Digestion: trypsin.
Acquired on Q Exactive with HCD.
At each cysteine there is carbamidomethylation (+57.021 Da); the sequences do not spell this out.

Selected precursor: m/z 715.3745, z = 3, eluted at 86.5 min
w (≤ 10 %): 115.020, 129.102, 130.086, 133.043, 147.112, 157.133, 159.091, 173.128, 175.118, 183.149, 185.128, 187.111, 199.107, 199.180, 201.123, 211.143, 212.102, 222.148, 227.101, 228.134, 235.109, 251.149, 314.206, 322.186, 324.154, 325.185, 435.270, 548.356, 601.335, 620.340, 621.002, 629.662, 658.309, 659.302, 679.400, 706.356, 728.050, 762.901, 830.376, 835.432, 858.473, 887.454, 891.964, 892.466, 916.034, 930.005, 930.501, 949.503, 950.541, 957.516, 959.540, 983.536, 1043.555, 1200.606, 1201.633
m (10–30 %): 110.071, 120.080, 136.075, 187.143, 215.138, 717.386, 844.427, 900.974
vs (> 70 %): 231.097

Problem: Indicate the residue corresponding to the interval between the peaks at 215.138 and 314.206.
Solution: The residue matching the gap of 99.068 is valine (V), residue mass 99.068.

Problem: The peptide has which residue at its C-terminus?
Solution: D (aspartate).

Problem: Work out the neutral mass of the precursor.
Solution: The calculation (m/z − 1.00728) × 3 returns 2143.102 Da.

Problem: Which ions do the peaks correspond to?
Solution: y2 +PD 231.097 | y10(2+) 601.335 | b2 +TL 215.138 | b3 +V 314.206 | b7 830.376 | b10 +LTR 1200.606 | b12(2+) +PN 706.356 | b13(2+) +I 762.901 | b14(2+) +Y 844.427 | b15(2+) +L 900.974 | b16(2+) +I 957.516 | b14-18(2+) 835.432 | b15-18(2+) 891.964 | b15-17(2+) 892.466 | a2 187.143 | internal IP-28 183.149 | internal IP 211.143 | internal PN 212.102 | internal VQ 228.134 | internal PNI 325.185 | C(cam) immonium 133.043 | Y immonium 136.075

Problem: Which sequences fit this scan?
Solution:
* TLVQNNCLTRPNIYLIPD (99%)

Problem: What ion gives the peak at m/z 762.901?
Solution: The m/z 762.901 peak is b13(2+), meaning the first 13 residues (TLVQNNCLTRPNI), charge 2+.

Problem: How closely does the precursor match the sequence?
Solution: Calculated m/z: 715.3771; error: -3.7 ppm.